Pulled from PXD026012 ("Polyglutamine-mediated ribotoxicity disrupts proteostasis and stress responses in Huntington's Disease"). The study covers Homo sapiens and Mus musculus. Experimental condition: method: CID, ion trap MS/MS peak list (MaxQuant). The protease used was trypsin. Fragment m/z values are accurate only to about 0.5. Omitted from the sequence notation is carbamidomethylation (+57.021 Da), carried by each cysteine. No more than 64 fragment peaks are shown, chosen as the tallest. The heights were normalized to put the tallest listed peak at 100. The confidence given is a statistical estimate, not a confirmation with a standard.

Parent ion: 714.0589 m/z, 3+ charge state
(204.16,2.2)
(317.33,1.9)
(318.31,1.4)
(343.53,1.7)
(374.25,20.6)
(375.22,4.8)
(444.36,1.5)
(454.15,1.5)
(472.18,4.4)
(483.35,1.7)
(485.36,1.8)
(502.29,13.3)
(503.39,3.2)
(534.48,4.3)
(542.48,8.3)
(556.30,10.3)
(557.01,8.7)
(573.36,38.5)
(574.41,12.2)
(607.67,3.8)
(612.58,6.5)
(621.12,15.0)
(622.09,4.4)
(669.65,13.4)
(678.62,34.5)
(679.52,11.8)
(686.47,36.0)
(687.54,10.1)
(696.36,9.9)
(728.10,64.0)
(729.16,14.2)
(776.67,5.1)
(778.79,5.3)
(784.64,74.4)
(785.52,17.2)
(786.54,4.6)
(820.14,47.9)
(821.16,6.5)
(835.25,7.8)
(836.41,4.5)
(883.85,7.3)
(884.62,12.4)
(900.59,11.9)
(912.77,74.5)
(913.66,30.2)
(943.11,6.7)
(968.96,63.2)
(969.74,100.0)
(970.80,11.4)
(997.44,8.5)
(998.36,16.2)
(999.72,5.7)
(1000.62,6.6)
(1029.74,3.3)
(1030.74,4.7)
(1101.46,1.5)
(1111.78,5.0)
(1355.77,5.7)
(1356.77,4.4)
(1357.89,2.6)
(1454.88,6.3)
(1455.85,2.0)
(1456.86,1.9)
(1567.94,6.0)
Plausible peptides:
- (carb)-VISELNGKNIEDVIAQGIGK (prob. 90%)
Modifications: carbamylation on the N-terminus | Elemental formula: C92H158N26O32 | Calculated monoisotopic mass: 2139.1535 Da | Backbone bonds with an ion: 14 of 19 | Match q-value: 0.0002 | Protein's organism: Homo sapiens | Neutral mass: 2139.155 Da | Residues whose order the peaks leave open: S3-E4, N6-I10
Fragment annotation: 204.16 is y2; 317.33 is y3; 374.25 is y4; 375.22 is y4 13C; 472.18 is b4; 502.29 is y5; 503.39 is y5 13C; 556.30 is b10²⁺ or y6-NH3; 573.36 is y6; 574.41 is y6 13C; 621.12 is b11²⁺; 669.65 is b12-H2O²⁺; 678.62 is b12²⁺; 686.47 is y7; 687.54 is y7 13C; 728.10 is b13²⁺; 778.79 is y15²⁺; 784.64 is b14²⁺; 785.52 is y8; 786.54 is y8 13C; 820.14 is b15²⁺; 835.25 is y16²⁺; 883.85 is b16²⁺; 900.59 is y9; 912.77 is b17²⁺; 943.11 is y18²⁺; 968.96 is b18²⁺; 997.44 is b19²⁺; 999.72 is y19²⁺; 1029.74 is y10; 1111.78 is b10; 1355.77 is b12; 1356.77 is b12 13C; 1454.88 is b13; 1455.85 is b13 13C; 1567.94 is b14